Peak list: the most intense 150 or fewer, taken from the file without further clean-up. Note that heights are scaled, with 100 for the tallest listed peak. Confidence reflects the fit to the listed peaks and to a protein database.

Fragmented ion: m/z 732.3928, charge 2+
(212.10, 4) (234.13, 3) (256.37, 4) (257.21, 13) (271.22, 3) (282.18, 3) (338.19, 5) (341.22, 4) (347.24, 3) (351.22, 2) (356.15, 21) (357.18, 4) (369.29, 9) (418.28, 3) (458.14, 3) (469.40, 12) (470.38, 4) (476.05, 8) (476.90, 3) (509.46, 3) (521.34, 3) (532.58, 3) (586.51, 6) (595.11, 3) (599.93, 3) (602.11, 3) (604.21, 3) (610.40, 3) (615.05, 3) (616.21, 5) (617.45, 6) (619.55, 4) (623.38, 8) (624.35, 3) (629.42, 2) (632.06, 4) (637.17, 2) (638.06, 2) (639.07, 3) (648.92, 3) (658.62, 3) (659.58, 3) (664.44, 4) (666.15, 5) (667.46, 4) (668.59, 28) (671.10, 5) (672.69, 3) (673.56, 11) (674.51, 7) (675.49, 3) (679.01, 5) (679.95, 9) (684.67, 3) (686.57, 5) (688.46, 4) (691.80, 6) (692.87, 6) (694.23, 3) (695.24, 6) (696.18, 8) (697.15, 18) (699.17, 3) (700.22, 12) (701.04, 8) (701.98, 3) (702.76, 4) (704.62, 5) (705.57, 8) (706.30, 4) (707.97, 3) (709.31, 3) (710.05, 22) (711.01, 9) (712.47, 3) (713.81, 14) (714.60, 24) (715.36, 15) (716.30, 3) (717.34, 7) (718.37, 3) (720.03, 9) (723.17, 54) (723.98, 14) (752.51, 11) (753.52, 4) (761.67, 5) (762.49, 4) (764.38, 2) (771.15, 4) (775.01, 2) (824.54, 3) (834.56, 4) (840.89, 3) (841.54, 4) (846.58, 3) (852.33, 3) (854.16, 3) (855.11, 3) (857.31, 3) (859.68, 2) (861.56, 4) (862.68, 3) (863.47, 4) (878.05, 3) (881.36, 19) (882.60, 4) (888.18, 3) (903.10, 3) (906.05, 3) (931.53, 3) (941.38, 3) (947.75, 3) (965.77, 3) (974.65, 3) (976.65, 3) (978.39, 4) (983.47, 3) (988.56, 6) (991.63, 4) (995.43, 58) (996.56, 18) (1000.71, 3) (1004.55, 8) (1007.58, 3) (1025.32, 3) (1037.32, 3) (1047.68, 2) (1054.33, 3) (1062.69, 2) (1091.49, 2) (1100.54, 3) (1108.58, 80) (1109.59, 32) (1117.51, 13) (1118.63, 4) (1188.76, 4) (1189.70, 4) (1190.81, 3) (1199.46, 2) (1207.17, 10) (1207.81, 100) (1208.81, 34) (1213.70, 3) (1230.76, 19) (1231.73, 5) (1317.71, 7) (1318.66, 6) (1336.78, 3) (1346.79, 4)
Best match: (+57.02)-AKVINEEFEISK, 55%; else AK(+57.02)VINEEFEISK, 15%; else something else, 30%
Observed mass: 1462.771 Da
Explained peaks (first sequence): y(2) at 234.13, b(2) at 257.21, b(3)-H2O at 338.19, y(3) at 347.24, b(3) at 356.15, b(3) M+1 at 357.18, b(4) at 469.40, b(4) M+1 at 470.38, y(5) at 623.38, y(5) M+1 at 624.35, y(11)²⁺ at 668.59, b(6) at 712.47, prec-H2O²⁺ at 723.17, y(6) at 752.51, y(6) M+1 at 753.52, b(7) at 841.54, y(7)-H2O at 863.47, y(7) at 881.36, b(8) at 988.56, y(8) at 995.43, y(8) M+1 at 996.56, b(9)-NH3 at 1100.54, y(9) at 1108.58, y(9) M+1 at 1109.59, b(9) at 1117.51, b(9) M+1 at 1118.63, y(10) at 1207.81, y(10) M+1 at 1208.81, b(10) at 1230.76, b(10) M+1 at 1231.73

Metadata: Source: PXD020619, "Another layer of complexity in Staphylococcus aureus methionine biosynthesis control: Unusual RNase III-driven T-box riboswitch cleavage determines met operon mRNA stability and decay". The sample was sourced from Staphylococcus aureus subsp. aureus str. Newman. Sample details: strain: Newman; material: cells; medium: chemically defined medium without methionine; treatment: methionine addition after methionine deprivation; dose: 10 mM methionine; time: 60 min after methionine addition; method: Orbitrap Elite, label-free. Digestion protease: trypsin. Note that fragmentation was by CID. MS2 resolution: low (0.5 m/z tolerance).